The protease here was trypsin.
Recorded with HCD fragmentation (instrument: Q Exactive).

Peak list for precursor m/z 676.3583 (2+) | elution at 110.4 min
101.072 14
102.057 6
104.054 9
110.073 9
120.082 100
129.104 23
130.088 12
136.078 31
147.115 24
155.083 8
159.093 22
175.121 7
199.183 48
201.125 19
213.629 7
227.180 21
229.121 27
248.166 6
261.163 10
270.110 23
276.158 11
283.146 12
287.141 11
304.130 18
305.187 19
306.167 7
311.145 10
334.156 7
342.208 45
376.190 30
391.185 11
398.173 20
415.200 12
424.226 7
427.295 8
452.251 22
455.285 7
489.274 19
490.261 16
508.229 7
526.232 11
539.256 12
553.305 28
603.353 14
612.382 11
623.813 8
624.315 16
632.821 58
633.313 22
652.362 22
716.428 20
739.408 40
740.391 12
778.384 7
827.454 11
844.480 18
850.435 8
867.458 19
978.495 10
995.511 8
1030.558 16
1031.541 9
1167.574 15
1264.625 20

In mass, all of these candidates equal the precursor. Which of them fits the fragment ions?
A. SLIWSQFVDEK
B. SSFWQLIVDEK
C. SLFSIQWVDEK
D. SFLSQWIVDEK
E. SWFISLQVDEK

The answer is B. Count of matched b and y ions: 5 for A, 8 for B, 5 for C, 4 for D and 4 for E.

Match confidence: 99%
Interpreted peaks:
147.115 y1
276.158 y2
391.185 y3
490.261 y4
716.428 y6
844.480 y7
1030.558 y8
632.821 y10²⁺
508.229 b4
129.104 y1-H2O
130.088 y1-NH3
827.454 y7-NH3
624.315 y10-NH3²⁺
304.130 b3-H2O
101.072 Imm-Q
102.057 Imm-E
120.082 Imm-F
159.093 Imm-W